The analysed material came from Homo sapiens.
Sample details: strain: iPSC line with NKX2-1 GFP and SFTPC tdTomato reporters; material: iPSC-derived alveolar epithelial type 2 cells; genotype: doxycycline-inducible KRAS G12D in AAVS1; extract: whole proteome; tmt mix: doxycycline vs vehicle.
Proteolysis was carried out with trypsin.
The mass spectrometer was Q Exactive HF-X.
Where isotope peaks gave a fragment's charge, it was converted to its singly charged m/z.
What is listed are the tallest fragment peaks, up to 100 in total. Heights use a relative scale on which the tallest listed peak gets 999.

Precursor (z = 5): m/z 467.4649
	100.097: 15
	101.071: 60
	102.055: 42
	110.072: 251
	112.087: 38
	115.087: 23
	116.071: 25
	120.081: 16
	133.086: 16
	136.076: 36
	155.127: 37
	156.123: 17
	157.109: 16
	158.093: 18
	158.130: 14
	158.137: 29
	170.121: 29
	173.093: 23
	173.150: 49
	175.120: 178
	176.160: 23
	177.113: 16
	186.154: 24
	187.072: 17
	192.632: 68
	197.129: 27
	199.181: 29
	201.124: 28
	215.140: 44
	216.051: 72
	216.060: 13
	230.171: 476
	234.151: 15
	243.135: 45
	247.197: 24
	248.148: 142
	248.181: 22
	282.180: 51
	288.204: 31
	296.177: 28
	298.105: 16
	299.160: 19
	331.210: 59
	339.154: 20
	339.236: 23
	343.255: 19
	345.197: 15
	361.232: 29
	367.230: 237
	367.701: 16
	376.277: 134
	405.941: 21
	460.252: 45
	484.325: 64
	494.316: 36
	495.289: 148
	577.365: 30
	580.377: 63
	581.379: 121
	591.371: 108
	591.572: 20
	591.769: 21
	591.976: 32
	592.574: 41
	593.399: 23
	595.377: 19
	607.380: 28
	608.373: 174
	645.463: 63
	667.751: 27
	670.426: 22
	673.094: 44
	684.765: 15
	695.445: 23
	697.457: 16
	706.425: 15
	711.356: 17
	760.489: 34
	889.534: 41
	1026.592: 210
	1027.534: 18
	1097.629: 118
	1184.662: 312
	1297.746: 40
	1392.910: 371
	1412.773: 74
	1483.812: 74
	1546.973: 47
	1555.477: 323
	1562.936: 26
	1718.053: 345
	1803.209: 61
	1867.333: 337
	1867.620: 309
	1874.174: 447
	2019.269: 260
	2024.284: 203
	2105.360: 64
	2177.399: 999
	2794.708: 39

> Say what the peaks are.
376.277 (y1), 645.463 (y3), 760.489 (y4), 889.534 (y5), 1026.592 (y6), 1097.629 (y7), 1184.662 (y8), 1297.746 (y9), 1412.773 (y10), 1483.812 (y11), 367.230 (b1), 495.289 (b2), 248.148 (b2^2), 608.373 (b3), 361.232 (b4^2), 296.177 (b3-NH3^2), 339.236 (a1), 580.377 (a3), 101.071 (imm Q), 102.055 (imm E), 110.072 (imm H), 112.087 (imm R-NH3), 230.171 (cleaved tag)

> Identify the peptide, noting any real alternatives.
[+229.1629]-HQLLEADISAHEDRLK[+229.1629]
Estimated confidence: secure

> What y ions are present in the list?
y1, y3, y4, y5, y6, y7, y8, y9, y10 and y11.

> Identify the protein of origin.
Spectrin alpha chain, non-erythrocytic 1 (SPTAN1, Q13813), residues 1700 to 1715.

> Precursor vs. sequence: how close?
The error is -1.0 ppm relative to the theoretical m/z of 467.4654.

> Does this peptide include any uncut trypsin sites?
missed=1; after R14.